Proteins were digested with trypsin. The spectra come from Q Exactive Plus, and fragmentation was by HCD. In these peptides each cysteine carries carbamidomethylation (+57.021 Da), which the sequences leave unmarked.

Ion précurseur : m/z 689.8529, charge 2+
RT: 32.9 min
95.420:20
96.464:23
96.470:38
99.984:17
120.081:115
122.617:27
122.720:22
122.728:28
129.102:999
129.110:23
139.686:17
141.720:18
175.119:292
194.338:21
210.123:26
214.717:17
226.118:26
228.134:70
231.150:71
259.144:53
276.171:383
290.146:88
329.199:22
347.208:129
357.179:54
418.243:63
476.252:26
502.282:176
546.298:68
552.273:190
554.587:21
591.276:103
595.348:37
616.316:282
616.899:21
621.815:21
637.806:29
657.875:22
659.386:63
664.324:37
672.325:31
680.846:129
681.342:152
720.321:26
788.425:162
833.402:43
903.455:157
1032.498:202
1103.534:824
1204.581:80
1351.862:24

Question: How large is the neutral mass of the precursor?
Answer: Using (m/z − 1.00728) × 2, the mass is 1377.691 Da.

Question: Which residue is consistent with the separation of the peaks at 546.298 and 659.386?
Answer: That is a gap of 113.088, so it matches leucine or isoleucine (L/I) (residue mass 113.084).

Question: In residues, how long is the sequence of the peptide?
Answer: It has 11 residues.

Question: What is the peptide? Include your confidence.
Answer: FKAEDELQKDR
Confidence: firm, 99%

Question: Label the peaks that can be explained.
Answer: 120.081 Imm-F; 175.119 y1; 259.144 b2-NH3; 276.171 b2; 290.146 y2; 329.199 b3-H2O; 347.208 b3; 418.243 y3; 476.252 b4; 546.298 y4; 552.273 y9 2+; 591.276 b5; 616.316 y10 2+; 659.386 y5; 680.846 p-H2O 2+; 681.342 p-NH3 2+; 720.321 b6; 788.425 y6; 833.402 b7; 903.455 y7; 1032.498 y8; 1103.534 y9; 1204.581 b10

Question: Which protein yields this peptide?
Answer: Uncharacterized protein (WBGene00304912, A0A8R1Z8F5, Pristionchus pacificus), residues 526 to 536.

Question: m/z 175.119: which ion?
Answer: The signal at m/z 175.119 is annotated y1: the last residue (R), charge 1+.

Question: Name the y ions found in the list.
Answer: y1, y2, y3, y4, y5, y6, y7, y8, y9 and y10.